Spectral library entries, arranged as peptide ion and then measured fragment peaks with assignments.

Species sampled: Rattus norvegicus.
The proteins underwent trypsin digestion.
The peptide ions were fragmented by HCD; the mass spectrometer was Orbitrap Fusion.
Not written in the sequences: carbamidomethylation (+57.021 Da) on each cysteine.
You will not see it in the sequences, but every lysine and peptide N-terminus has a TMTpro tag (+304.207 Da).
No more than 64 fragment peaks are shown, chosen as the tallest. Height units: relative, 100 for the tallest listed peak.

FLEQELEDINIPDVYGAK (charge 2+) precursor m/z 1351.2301
<peaks>
135.4492 = 7
155.1252 = 7
171.8966 = 8
171.9626 = 7
173.4978 = 81
173.5027 = 37
179.9251 = 7
189.4547 = 7
202.9340 = 9
213.0868 = 15 (PD internal)
230.1704 = 42
233.1804 = 16
258.1086 = 9 (EQ internal)
305.0207 = 8
305.2145 = 44 (whole tag)
312.1559 = 13 (PDV internal)
368.0658 = 8
372.4263 = 8
388.2881 = 14
390.2477 = 8
402.6929 = 9
415.2135 = 8
418.2984 = 11
419.5787 = 8
421.6457 = 8
424.2879 = 28 (a1)
451.3199 = 100 (y1)
452.2829 = 84 (b1)
459.2463 = 15
459.3461 = 9
483.2814 = 9
522.3367 = 9
522.3578 = 23 (y2)
537.9728 = 11
548.3722 = 14
565.3667 = 41 (b2)
579.3787 = 69 (y3)
590.3464 = 19
610.9946 = 8
693.3558 = 44
694.4094 = 38 (b3)
708.1675 = 8
729.3489 = 8
742.4411 = 46 (y4)
796.4661 = 11
822.4678 = 24 (b4)
841.5103 = 35 (y5)
872.5358 = 9
900.4685 = 11
923.5157 = 9 (a5)
951.5093 = 50 (b5)
984.0602 = 10
1035.5791 = 9 (y7-H2O)
1053.5889 = 81 (y7)
1061.9410 = 8
1064.5935 = 20 (b6)
1065.5985 = 22 (b6 M+1)
1193.6399 = 22 (b7)
1280.7152 = 11 (y9)
1308.6632 = 42 (b8)
1536.7946 = 25
1732.9812 = 10
1755.9583 = 9
1816.4244 = 9
</peaks>
Confidence: 99%

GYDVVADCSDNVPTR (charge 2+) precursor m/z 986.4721
<peaks>
138.0551 = 17
173.1493 = 11
173.5010 = 100
175.1190 = 39 (y1)
176.1598 = 9
204.0865 = 17
214.3353 = 9
221.0863 = 9
230.1703 = 79
232.1769 = 14
233.1803 = 28
286.3029 = 9
290.2774 = 11
305.2143 = 65 (whole tag)
323.2250 = 14
328.9079 = 10
348.2567 = 23
356.1927 = 34 (y3-NH3)
362.2357 = 21 (b1)
373.2198 = 15 (y3)
376.2876 = 10
388.2874 = 24
404.2830 = 30
406.2631 = 13
408.1369 = 10
420.2411 = 14
434.2571 = 22
451.3198 = 81
513.2424 = 12
521.3080 = 14
522.3560 = 12
562.3150 = 17
586.3304 = 91 (y5)
603.8157 = 11
634.5427 = 11
640.3256 = 66 (b3)
647.3689 = 15
696.4208 = 11
739.3957 = 16 (b4)
784.4518 = 11
804.4432 = 14
806.9576 = 13
814.9664 = 18
815.4668 = 27
818.9366 = 11
833.9406 = 15
838.4637 = 24 (b5)
858.4564 = 14
909.5002 = 13 (b6)
911.5120 = 12
935.6011 = 10
937.5292 = 25
943.5563 = 21
945.9974 = 12
948.4190 = 64 (y8)
954.0089 = 22
954.5102 = 94
969.5328 = 13
1024.5286 = 22 (b7)
1332.6178 = 29 (y12)
1490.4982 = 12
1752.8885 = 17
1814.8250 = 13
1817.8195 = 15
</peaks>
Confidence: 99%

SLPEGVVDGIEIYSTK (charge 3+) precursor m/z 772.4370
<peaks>
136.0758 = 19 (imm. Y)
143.1179 = 14
173.4995 = 17
183.1491 = 15
199.0713 = 24
215.1390 = 13
227.1027 = 11
230.1703 = 16
240.1343 = 11
243.1339 = 14
245.1859 = 16
272.1240 = 24 (VDG internal)
280.1291 = 14
286.1397 = 12 (EGV internal)
305.2143 = 13 (whole tag)
321.2188 = 14
332.1927 = 25
335.2162 = 13
339.2026 = 12
341.1980 = 17
366.2164 = 11
376.7166 = 47
392.2463 = 26 (b1)
394.7272 = 62
405.2273 = 55
415.1824 = 11 (DGIE internal)
430.2637 = 12
434.7456 = 14
439.7379 = 38
444.2614 = 81
448.7433 = 23
451.3197 = 68 (y1)
452.2826 = 17
487.3195 = 11 (b2-H2O)
493.7955 = 21
504.2592 = 50
505.3303 = 77 (b2)
552.3673 = 48 (y2)
553.3303 = 13
561.3113 = 14
579.8195 = 15
588.3041 = 17
603.3782 = 12
609.8376 = 10
639.3992 = 79 (y3)
681.3885 = 50
712.4347 = 18
731.4255 = 30 (b4)
752.4257 = 43
788.4468 = 100 (b5)
802.4627 = 65 (y4)
809.4472 = 45
859.5202 = 16 (a6)
869.5043 = 11 (b6-H2O)
878.4684 = 19
887.5151 = 88 (b6)
896.4792 = 28
915.5464 = 15 (y5)
922.5714 = 26
986.5835 = 27 (b7)
1025.5212 = 54
1044.5891 = 11 (y6)
1101.6102 = 18 (b8)
1158.6318 = 40 (b9)
</peaks>
Confidence: 99%

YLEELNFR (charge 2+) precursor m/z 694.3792
<peaks>
120.0807 = 36 (imm. F)
136.0755 = 13 (imm. Y)
141.1020 = 18
158.0922 = 24 (y1-NH3)
159.0914 = 10
169.0969 = 32
173.5003 = 32
175.1189 = 83 (y1)
190.0973 = 11
230.1701 = 27
232.1767 = 8
233.1800 = 16
234.1234 = 13
243.1337 = 16
251.1503 = 9
282.1808 = 13
305.1605 = 23 (y2-NH3)
305.2142 = 62 (whole tag)
322.1872 = 23 (y2)
323.2248 = 32
372.1762 = 18 (LEE internal)
376.2874 = 13
387.2003 = 12
388.2877 = 31
402.1769 = 11
404.2824 = 30
418.2988 = 9
419.2034 = 28 (y3-NH3)
436.2303 = 9 (y3)
440.2824 = 18 (a1)
451.3196 = 26
468.2773 = 44 (b1)
487.2617 = 73
517.3665 = 22
532.2878 = 9 (y4-NH3)
536.7923 = 17
549.3140 = 56 (y4)
564.4031 = 8
581.3615 = 25 (b2)
586.3881 = 24
604.3983 = 39
674.3802 = 11
678.3562 = 36 (y5)
703.4667 = 9
710.4039 = 25 (b3)
807.3987 = 11 (y6)
811.4521 = 8 (a4)
839.4464 = 50 (b4)
920.4825 = 21 (y7)
934.5169 = 20 (b5-H2O)
935.5186 = 32
952.5294 = 10 (b5)
1066.5742 = 12 (b6)
1083.5439 = 12
1158.5901 = 12
1209.5938 = 12
1210.5945 = 16
1212.5983 = 9
1214.6132 = 11
1215.6107 = 26
1226.6177 = 35
1227.6168 = 88
1230.6287 = 65
1232.6355 = 100
</peaks>
Confidence: 99%